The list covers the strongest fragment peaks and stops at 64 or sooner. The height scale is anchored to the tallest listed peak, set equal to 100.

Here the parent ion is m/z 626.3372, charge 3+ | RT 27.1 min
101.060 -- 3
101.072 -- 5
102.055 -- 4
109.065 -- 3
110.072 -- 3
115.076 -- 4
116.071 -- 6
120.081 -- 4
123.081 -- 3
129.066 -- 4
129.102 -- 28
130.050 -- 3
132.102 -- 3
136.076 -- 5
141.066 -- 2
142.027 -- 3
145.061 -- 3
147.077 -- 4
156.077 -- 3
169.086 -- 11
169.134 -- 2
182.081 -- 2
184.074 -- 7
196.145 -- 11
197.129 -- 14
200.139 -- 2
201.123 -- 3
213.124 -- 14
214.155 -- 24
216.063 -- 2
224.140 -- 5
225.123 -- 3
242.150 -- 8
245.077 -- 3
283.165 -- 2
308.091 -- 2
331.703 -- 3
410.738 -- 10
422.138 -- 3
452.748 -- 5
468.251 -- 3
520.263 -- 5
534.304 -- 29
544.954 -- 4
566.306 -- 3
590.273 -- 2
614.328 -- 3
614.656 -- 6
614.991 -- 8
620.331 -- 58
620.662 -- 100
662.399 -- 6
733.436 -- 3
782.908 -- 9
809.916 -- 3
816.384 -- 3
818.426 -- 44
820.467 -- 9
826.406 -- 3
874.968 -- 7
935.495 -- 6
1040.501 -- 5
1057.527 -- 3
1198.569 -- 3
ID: QLAGTRESVDSAKPRVY
P(correct): 0.99
Precursor mass error: +5.1 ppm
Matched intensity: 67%
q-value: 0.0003
Precursor neutral mass: 1875.990 Da
Stretches of unproven order: G4-V9, P14-V16
Explained peaks:
m/z 182.08: y1
m/z 534.30: y4
m/z 662.40: y5
m/z 331.70: y5^2
m/z 733.44: y6
m/z 820.47: y7
m/z 410.74: y7^2
m/z 935.50: y8
m/z 468.25: y8^2
m/z 782.91: y14^2
m/z 818.43: y15^2
m/z 874.97: y16^2
m/z 242.15: b2
m/z 1057.53: b10
m/z 809.92: y15-NH3^2
m/z 224.14: b2-H2O
m/z 225.12: b2-NH3
m/z 826.41: b8-NH3
m/z 1040.50: b10-NH3
m/z 520.26: b10-H2O^2
m/z 1198.57: b12-NH3
m/z 101.07: a1
m/z 214.16: a2
m/z 620.33: precursor-H2O^3
m/z 620.66: precursor-NH3^3
m/z 129.07: internal-AG
m/z 200.14: internal-AK
m/z 102.06: imm. E
m/z 136.08: imm. Y

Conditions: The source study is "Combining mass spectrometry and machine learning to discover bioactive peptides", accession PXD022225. Sample origin: Mus musculus. Protease digestion: not performed. Which fragmentation method? HCD.